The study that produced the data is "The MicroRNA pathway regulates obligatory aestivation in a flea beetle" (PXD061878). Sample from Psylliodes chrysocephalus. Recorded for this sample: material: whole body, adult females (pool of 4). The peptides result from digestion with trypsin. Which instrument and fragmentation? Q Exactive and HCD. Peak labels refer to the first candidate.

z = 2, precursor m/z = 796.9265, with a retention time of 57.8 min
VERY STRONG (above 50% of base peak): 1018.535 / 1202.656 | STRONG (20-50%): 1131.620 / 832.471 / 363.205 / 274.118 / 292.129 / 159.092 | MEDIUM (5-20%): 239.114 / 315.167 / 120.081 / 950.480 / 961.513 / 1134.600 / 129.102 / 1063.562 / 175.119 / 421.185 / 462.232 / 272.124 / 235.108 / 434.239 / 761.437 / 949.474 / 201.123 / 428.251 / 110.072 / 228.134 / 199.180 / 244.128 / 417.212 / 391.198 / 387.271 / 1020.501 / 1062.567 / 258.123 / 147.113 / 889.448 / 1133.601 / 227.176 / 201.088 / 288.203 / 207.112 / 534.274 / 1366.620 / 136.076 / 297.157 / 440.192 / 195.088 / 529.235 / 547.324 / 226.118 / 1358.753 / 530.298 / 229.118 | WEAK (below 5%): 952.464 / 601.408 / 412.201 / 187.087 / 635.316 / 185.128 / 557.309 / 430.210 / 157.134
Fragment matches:
175.119: y1
288.203: y2
387.271: y3
601.408: y5
761.437: y6
832.471: y7
961.513: y8
1018.535: y9
1131.620: y10
1202.656: y11
1358.753: y13
235.108: b2
292.129: b3
391.198: b4
462.232: b5
274.118: b3-H2O
557.309: b6-H2O
207.112: a2
363.205: a4
434.239: a5
157.134: internal-AL-CO
185.128: internal-AL
201.088: internal-EA
226.118: internal-SGV-H2O
228.134: internal-GVA
244.128: internal-SGV
315.167: internal-SGVA
120.081: imm. F
Rank 1: FSGVALGEAC(cam)TIVIR, secure
Theoretical neutral mass: 1591.8392 Da
Bonds covered: 12 of 14
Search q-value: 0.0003
Protein's organism: Psylliodes chrysocephalus
Measured neutral mass: 1591.838 Da